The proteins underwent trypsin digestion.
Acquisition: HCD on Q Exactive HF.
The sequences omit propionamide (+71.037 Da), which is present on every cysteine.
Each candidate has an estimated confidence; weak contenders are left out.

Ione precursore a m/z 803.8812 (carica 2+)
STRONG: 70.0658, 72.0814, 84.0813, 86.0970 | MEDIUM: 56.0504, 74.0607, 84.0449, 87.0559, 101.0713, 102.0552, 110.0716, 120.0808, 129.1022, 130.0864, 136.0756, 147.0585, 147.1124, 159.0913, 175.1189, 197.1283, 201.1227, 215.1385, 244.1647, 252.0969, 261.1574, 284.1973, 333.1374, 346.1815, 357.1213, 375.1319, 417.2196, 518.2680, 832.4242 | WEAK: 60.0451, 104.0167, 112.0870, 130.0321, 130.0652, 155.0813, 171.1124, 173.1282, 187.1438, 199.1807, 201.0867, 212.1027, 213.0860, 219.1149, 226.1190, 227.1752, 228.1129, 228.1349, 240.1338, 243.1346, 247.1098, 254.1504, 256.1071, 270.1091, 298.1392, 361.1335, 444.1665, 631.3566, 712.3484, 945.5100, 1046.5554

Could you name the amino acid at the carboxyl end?
Arginine (R).

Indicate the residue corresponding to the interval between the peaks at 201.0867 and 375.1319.
The observed gap, 174.0452, agrees with the residue mass of cysteine (C) with propionamide, 174.0463.

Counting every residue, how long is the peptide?
Number of residues: 14.

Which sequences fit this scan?
EACWTISNITAGNR
ID confidence: 99%

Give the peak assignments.
60.0451: imm. S, 74.0607: imm. T, 84.0449: imm. E-18, 86.0970: imm. L/I, 87.0559: imm. N, 102.0552: a1, 112.0870: imm. R-17, 159.0913: imm. W, 175.1189: y1, 201.0867: b2, 346.1815: y3, 357.1213: b3-18, 375.1319: b3, 417.2196: y4, 518.2680: y5, 631.3566: y6, 832.4242: y8, 945.5100: y9, 1046.5554: y10

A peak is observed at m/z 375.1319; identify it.
The peak at m/z 375.1319 is assigned to b3, which represents the first 3 residues (EAC), charge 1+.

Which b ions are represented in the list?
b2 and b3.